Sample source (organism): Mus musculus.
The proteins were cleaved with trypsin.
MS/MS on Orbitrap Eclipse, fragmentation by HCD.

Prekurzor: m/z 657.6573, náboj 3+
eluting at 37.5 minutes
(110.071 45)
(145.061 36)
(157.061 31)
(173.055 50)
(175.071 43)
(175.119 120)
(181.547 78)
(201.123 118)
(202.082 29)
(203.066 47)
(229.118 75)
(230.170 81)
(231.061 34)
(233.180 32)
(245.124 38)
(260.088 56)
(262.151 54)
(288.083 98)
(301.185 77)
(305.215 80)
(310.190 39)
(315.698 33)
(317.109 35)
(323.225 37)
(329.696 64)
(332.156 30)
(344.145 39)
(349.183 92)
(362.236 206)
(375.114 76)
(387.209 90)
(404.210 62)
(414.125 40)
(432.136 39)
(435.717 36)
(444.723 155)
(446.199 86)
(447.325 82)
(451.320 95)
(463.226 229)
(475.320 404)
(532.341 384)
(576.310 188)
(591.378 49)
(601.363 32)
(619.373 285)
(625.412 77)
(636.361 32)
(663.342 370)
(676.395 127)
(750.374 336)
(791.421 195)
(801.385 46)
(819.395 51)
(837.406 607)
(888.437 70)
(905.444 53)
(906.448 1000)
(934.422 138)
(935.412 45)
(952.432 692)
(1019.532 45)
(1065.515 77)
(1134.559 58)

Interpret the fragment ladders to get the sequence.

The precursor has m/z 657.6573 and charge 3+, which gives a neutral mass of 1969.950 Da.

The y series goes from the C-terminus, and its starting value is water plus a proton (19.018):
y1 175.119: +156.101 = R
y2 262.151: +87.032 = S
y3 349.183: +87.032 = S
y4 463.226: +114.043 = N
y5 576.310: +113.084 = L/I
y6 663.342: +87.032 = S
y7 750.374: +87.032 = S
y8 837.406: +87.032 = S
y9 952.432: +115.026 = D
y10 1065.515: +113.083 = L/I
Gap from the last y ion to MH+: 905.44 = residues left unassigned

Here is the b series, read from the N-terminus and starting from a proton (1.007):
b1 362.236: +361.229 = G with the terminal +304.21
b2 475.320: +113.084 = L/I
b3 532.341: +57.021 = G
b4 619.373: +87.032 = S
b5 676.395: +57.022 = G
b6 791.421: +115.026 = D
b7 906.448: +115.027 = D
b8 1019.532: +113.084 = L/I
b9 1134.559: +115.027 = D

Peptide matched to the spectrum: [TMTpro]-GLGSGDDLDSSSLNSSR, computed mass 1969.951 Da. Telling L from I takes more than these masses.

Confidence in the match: very high, 99%
Fragment annotation: 175.119 -> y(1), 262.151 -> y(2), 349.183 -> y(3), 463.226 -> y(4), 576.310 -> y(5), 663.342 -> y(6), 750.374 -> y(7), 837.406 -> y(8), 952.432 -> y(9), 1065.515 -> y(10), 362.236 -> b(1), 475.320 -> b(2), 532.341 -> b(3), 619.373 -> b(4), 676.395 -> b(5), 791.421 -> b(6), 906.448 -> b(7), 1019.532 -> b(8), 1134.559 -> b(9), 245.124 -> y(2)-NH3, 332.156 -> y(3)-NH3, 446.199 -> y(4)-NH3, 819.395 -> y(8)-H2O, 934.422 -> y(9)-H2O, 935.412 -> y(9)-NH3, 601.363 -> b(4)-H2O, 888.437 -> b(7)-H2O, 447.325 -> a(2), 591.378 -> a(4), 145.061 -> GS internal, 157.061 -> SS-H2O internal, 173.055 -> GD internal, 175.071 -> SS internal, 201.123 -> SL internal, 202.082 -> NS internal, 203.066 -> DS internal, 229.118 -> DL internal, 231.061 -> DD internal, 260.088 -> SGD internal, 288.083 -> GDD internal, 317.109 -> GSGD internal, 344.145 -> DDL internal, 375.114 -> SGDD internal, 305.215 -> whole tag